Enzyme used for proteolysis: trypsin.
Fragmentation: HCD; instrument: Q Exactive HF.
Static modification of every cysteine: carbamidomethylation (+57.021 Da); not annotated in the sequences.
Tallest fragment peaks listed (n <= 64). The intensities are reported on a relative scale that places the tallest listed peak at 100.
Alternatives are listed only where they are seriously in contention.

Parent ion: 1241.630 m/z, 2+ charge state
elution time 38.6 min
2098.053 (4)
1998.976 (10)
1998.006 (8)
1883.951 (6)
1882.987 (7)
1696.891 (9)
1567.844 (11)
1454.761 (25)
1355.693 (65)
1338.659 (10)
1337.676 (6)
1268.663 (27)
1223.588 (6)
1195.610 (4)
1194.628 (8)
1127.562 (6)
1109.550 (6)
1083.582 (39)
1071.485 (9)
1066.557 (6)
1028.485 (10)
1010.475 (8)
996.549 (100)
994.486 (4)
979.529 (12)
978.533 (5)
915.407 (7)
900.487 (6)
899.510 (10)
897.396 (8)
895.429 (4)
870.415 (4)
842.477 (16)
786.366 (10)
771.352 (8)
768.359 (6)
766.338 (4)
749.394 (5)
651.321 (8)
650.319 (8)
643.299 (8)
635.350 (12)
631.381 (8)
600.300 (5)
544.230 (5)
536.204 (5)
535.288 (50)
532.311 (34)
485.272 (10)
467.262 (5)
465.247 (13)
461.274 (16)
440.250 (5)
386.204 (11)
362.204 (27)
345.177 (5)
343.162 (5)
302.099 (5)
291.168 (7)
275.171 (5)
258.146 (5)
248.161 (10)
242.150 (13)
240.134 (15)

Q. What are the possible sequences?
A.
1) GSIQVDGEELVSGQSPGPNVAVNTK | 0.99

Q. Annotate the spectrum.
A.
* 240.134 = b3-H2O
* 242.150 = int(IQ)
* 248.161 = y2
* 258.146 = b3
* 302.099 = int(DGE)
* 343.162 = int(QVD)
* 345.177 = y3-NH3
* 362.204 = y3
* 386.204 = b4
* 461.274 = y4
* 465.247 = int(PGPNV)
* 467.262 = b5-H2O
* 485.272 = b5
* 532.311 = y5
* 600.300 = b6
* 631.381 = y6
* 768.359 = b8-H2O
* 786.366 = b8
* 842.477 = y8
* 897.396 = b9-H2O
* 915.407 = b9
* 978.533 = y10-H2O
* 979.529 = y10-NH3
* 996.549 = y10
* 1010.475 = b10-H2O
* 1028.485 = b10
* 1066.557 = y11-NH3
* 1083.582 = y11
* 1109.550 = b11-H2O
* 1127.562 = b11
* 1268.663 = y13
* 1337.676 = y14-H2O
* 1338.659 = y14-NH3
* 1355.693 = y14
* 1454.761 = y15
* 1567.844 = y16
* 1696.891 = y17

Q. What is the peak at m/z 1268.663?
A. m/z 1268.663 is due to y13, that is, the last 13 residues (GQSPGPNVAVNTK), charge 1+.

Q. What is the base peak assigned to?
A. The peak at m/z 996.549 is the ion y10, which here means the last 10 residues (PGPNVAVNTK), charge 1+.